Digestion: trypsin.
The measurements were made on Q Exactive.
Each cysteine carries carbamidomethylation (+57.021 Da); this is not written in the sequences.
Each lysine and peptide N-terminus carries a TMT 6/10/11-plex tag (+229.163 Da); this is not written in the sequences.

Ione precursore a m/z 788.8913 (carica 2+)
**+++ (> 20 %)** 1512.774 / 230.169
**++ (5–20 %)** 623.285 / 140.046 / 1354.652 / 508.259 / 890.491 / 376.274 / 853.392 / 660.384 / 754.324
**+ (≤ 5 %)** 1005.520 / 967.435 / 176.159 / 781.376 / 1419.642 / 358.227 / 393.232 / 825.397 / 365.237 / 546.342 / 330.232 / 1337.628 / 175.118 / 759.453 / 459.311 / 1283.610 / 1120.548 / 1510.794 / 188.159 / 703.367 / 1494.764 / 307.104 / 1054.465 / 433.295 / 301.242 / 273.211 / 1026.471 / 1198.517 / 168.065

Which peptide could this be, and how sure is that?
YDDMVNSM(+15.99)K
Estimated confidence: 0.99

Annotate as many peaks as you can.
230.169: whole tag
365.237: a1
376.274: y1
393.232: b1
459.311: y2-CH4SO
508.259: b2
546.342: y3-CH4SO
623.285: b3
660.384: y4-CH4SO
754.324: b4
759.453: y5-CH4SO
825.397: a5
853.392: b5
890.491: y6-CH4SO
967.435: b6
1005.520: y7-CH4SO
1026.471: a7
1054.465: b7
1120.548: y8-CH4SO

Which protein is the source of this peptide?
14-3-3 domain-containing protein (NEMVEDRAFT_v1g104509, A7S4S2), residues 20 to 28.

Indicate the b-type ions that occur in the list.
b1, b2, b3, b4, b5, b6 and b7.

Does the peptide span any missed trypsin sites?
Count: 0.